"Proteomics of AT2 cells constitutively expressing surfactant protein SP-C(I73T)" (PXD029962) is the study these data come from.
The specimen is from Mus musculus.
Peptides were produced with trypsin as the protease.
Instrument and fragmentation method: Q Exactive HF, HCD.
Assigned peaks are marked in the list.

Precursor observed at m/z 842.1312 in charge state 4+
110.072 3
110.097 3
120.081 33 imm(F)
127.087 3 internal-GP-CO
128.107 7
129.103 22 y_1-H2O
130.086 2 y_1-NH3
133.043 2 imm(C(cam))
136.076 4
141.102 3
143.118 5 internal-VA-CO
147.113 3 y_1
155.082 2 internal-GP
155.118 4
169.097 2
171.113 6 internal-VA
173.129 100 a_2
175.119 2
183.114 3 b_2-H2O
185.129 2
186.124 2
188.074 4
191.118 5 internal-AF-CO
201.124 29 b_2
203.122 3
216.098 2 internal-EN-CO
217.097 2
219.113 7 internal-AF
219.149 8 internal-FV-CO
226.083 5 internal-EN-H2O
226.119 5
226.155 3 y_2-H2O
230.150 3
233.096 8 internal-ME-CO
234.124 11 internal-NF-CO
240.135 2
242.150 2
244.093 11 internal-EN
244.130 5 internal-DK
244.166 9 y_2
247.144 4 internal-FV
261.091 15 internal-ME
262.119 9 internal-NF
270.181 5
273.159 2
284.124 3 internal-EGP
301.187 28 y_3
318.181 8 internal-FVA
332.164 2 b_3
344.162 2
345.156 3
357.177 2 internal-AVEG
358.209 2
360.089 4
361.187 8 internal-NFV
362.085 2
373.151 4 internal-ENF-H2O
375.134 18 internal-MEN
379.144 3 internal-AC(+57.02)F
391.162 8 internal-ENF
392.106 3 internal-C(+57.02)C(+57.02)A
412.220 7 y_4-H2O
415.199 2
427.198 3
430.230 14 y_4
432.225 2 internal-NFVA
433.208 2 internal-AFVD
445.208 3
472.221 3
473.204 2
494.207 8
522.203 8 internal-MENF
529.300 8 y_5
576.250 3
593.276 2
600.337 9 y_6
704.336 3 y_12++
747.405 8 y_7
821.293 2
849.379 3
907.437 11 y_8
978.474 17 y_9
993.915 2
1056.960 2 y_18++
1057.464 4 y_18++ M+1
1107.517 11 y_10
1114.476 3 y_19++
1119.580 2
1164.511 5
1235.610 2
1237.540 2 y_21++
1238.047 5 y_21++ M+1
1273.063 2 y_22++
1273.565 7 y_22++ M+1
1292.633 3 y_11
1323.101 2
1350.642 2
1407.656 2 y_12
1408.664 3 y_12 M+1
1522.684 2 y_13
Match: TVMENFVAFVDKC(+57.02)C(+57.02)AADDK(+57.02)EAC(+57.02)FAVEGPK (confidence 65%) / anything else (confidence 35%)